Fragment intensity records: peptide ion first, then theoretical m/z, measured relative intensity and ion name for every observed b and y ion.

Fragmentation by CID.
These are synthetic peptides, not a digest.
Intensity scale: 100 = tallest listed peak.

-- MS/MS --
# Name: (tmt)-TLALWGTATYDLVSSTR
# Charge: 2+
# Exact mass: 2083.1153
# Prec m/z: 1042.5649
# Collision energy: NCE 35
peak;mz;Relative intensity;Ion
1;331.218;16;b1
2;444.302;44;b2
3;450.231;4;y4
4;515.339;72;b3
5;628.423;80;b4
6;662.383;64;y6
7;777.410;16;y7
8;785.399;4;y14(2+)
9;814.502;48;b5
10;871.524;32;b6
11;877.460;8;y16(2+)
12;940.473;12;y8
13;972.572;32;b7
14;1112.558;36;y10
15;1144.656;4;b9
16;1213.606;36;y11
17;1270.627;100;y12
18;1307.720;8;b10
19;1422.747;36;b11
20;1456.707;88;y13
21;1535.831;4;b12
22;1569.791;28;y14
23;1634.899;12;b13
24;1640.828;16;y15
25;1753.912;12;y16
26;1910.011;4;b16

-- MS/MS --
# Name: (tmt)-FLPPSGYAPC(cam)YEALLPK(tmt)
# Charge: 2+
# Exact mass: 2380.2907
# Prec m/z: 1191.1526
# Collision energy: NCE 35
peak;mz;Relative intensity;Ion
1;376.276;17;y1
2;377.239;21;b1
3;473.328;100;y2
4;490.323;51;b2
5;586.413;20;y3
6;587.375;7;b3
7;660.365;2;y9(2+)
8;684.428;1;b4
9;699.497;7;y4
10;770.534;12;y5
11;771.460;11;b5
12;777.415;1;y11(2+)
13;805.926;4;y12(2+)
14;828.482;5;b6
15;849.442;2;y13(2+)
16;897.969;3;y14(2+)
17;899.576;6;y6
18;946.495;70;y15(2+)
19;991.545;24;b7
20;1003.037;7;y16(2+)
21;1062.582;81;b8
22;1159.635;100;b9
23;1222.670;3;y8
24;1319.666;47;b10
25;1390.760;12;y10
26;1482.729;4;b11
27;1553.823;2;y11
28;1610.845;6;y12
29;1611.771;16;b12
30;1682.809;12;b13
31;1697.877;4;y13
32;1794.930;8;y14
33;1795.893;32;b14
34;1891.983;68;y15
35;1908.977;66;b15

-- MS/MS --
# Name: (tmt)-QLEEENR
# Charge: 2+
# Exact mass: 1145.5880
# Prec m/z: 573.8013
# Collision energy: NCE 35
peak;mz;Relative intensity;Ion
1;175.119;10;y1
2;274.127;3;y4(2+)
3;289.162;62;y2
4;338.648;1;y5(2+)
5;358.229;22;b1
6;395.190;2;y6(2+)
7;418.204;29;y3
8;471.313;40;b2
9;547.247;44;y4
10;600.355;50;b3
11;676.290;10;y5
12;729.398;56;b4
13;789.374;21;y6
14;858.441;100;b5
15;972.484;24;b6

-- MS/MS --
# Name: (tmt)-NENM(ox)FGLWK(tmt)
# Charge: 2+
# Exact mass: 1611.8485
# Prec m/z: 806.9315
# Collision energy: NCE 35
peak;mz;Relative intensity;Ion
1;376.276;50;y1
2;473.256;50;b2
3;562.355;100;y2
4;732.461;50;y4
5;879.529;50;y5

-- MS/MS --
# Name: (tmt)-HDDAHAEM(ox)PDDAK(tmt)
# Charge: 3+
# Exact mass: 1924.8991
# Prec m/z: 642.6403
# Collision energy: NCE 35
peak;mz;Relative intensity;Ion
1;367.229;2;b1
2;376.276;8;y1
3;387.713;9;y5(2+)
4;403.193;21;b5(2+)
5;438.712;20;b6(2+)
6;447.313;20;y2
7;461.231;7;y6(2+)
8;482.256;6;b2
9;503.233;46;b7(2+)
10;561.271;3;y8(2+)
11;562.340;17;y3
12;576.751;100;b8(2+)
13;597.283;43;b3
14;625.277;26;b9(2+)
15;629.800;11;y9(2+)
16;665.319;28;y10(2+)
17;668.320;7;b4
18;677.367;5;y4
19;682.791;7;b10(2+)
20;722.832;6;y11(2+)
21;740.304;17;b11(2+)
22;774.419;86;y5
23;775.823;21;b12(2+)
24;805.379;15;b5
25;876.416;5;b6
26;921.455;10;y6
27;1005.459;6;b7
28;1050.497;5;y7
29;1121.535;2;y8
30;1152.494;2;b8

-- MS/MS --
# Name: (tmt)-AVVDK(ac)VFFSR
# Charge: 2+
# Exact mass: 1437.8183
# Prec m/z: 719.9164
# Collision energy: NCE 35
peak;mz;Relative intensity;Ion
1;262.151;1;y2
2;301.207;16;b1
3;392.742;8;b5(2+)
4;400.276;18;b2
5;409.219;3;y3
6;442.276;3;b6(2+)
7;499.344;11;b3
8;515.810;1;b7(2+)
9;556.288;7;y4
10;614.371;78;b4
11;632.861;1;b9(2+)
12;655.356;6;y5
13;784.477;24;b5
14;825.462;100;y6
15;883.545;31;b6
16;940.489;19;y7
17;1030.613;18;b7
18;1039.557;28;y8
19;1138.625;25;y9
20;1177.682;7;b8
21;1264.714;5;b9

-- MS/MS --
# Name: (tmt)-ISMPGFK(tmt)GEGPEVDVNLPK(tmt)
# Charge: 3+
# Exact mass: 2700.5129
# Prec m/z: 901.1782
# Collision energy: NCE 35
peak;mz;Relative intensity;Ion
1;343.254;8;b1
2;376.276;7;y1
3;430.286;11;b2
4;473.328;51;y2
5;561.327;18;b3
6;586.413;9;y3
7;610.367;11;b7(2+)
8;638.878;3;b8(2+)
9;700.456;16;y4
10;703.399;57;b9(2+)
11;715.401;1;b5
12;731.910;11;b10(2+)
13;741.904;1;y12(2+)
14;780.436;1;b11(2+)
15;799.524;33;y5
16;844.958;39;b12(2+)
17;862.469;3;b6
18;894.492;1;b13(2+)
19;914.551;10;y6
20;920.533;2;y13(2+)
21;952.005;100;b14(2+)
22;994.067;2;y14(2+)
23;1001.540;20;b15(2+)
24;1013.619;8;y7
25;1022.578;2;y15(2+)
26;1058.561;25;b16(2+)
27;1071.104;60;y16(2+)
28;1115.103;32;b17(2+)
29;1136.624;9;y17(2+)
30;1163.630;1;b18(2+)
31;1180.140;43;y18(2+)
32;1219.727;2;b7
33;1239.715;5;y9
34;1296.736;18;y10
35;1405.791;3;b9
36;1462.813;1;b10
37;1482.800;4;y12

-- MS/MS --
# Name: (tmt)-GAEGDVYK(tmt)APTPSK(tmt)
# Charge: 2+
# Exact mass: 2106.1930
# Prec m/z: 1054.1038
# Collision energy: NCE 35
peak;mz;Relative intensity;Ion
1;358.229;3;b2
2;376.276;12;y1
3;463.308;3;y2
4;487.271;12;b3
5;544.293;4;b4
6;560.361;58;y3
7;593.882;4;y7(2+)
8;639.858;8;b8(2+)
9;659.320;61;b5
10;661.408;6;y4
11;675.377;14;b9(2+)
12;723.903;4;b10(2+)
13;724.948;48;y9(2+)
14;758.461;91;y5
15;774.427;15;b11(2+)
16;782.461;2;y10(2+)
17;810.972;24;y11(2+)
18;822.953;1;b12(2+)
19;829.498;50;y6
20;866.470;6;b13(2+)
21;875.493;9;y12(2+)
22;911.012;7;y13(2+)
23;921.452;18;b7
24;1186.756;20;y7
25;1278.709;62;b8
26;1349.747;100;b9
27;1446.799;2;b10
28;1448.888;48;y9
29;1547.847;32;b11
30;1563.915;2;y10
31;1620.936;15;y11
32;1731.932;5;b13
33;1749.979;6;y12
34;1821.016;1;y13

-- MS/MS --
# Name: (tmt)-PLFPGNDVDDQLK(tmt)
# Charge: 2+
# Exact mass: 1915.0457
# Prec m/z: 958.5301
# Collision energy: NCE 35
peak;mz;Relative intensity;Ion
1;327.223;1;b1
2;376.276;24;y1
3;440.307;48;b2
4;473.774;3;y6(2+)
5;489.360;9;y2
6;587.375;84;b3
7;588.309;37;y8(2+)
8;616.820;2;y9(2+)
9;617.418;59;y3
10;665.346;5;y10(2+)
11;684.428;3;b4
12;732.445;39;y4
13;738.880;3;y11(2+)
14;741.450;2;b5
15;795.422;2;y12(2+)
16;847.472;9;y5
17;855.493;5;b6
18;946.541;26;y6
19;970.520;17;b7
20;1061.568;6;y7
21;1069.588;4;b8
22;1175.611;6;y8
23;1184.615;27;b9
24;1232.632;8;y9
25;1299.642;34;b10
26;1329.685;100;y10
27;1427.700;5;b11
28;1476.753;14;y11
29;1540.785;7;b12
30;1589.837;2;y12